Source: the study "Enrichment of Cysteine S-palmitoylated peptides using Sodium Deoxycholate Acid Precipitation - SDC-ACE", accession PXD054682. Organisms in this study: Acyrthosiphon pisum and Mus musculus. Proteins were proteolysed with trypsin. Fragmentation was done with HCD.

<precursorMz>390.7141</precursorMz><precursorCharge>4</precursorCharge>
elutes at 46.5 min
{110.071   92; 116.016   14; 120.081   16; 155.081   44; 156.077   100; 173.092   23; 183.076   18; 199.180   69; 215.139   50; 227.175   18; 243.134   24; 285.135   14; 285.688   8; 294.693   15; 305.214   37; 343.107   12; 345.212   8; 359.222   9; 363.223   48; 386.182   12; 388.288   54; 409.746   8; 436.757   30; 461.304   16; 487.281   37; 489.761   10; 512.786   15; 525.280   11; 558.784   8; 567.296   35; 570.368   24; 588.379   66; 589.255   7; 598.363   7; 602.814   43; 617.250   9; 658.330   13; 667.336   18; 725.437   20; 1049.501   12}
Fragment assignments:
y1+: 156.08
y2+: 588.38
y2++: 294.69
y3+: 725.44
y3++: 363.22
y4++: 436.76
y5++: 487.28
y6++: 567.30
y7++: 602.81
y8++: 667.34
b2+: 227.18
y2-H2O+: 570.37
y6-NH3++: 558.78
y8-H2O++: 658.33
a2+: 199.18
internal LE-CO: 215.14
internal LE: 243.13
internal FH: 285.14
internal TFH: 386.18
Imm-H: 110.07
Imm-F: 120.08
intact tag: 305.21
Proposed peptide: LLEAC(cam)TFHK(tmtpro)H
How sure: 99%
Modifications: carbamidomethylation on C5 and a TMTpro tag on K9
Error: +1.4 ppm
Share of listed intensity explained: 73%
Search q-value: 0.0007
Precursor neutral mass: 1558.827 Da
Order not fixed by the main ion series: none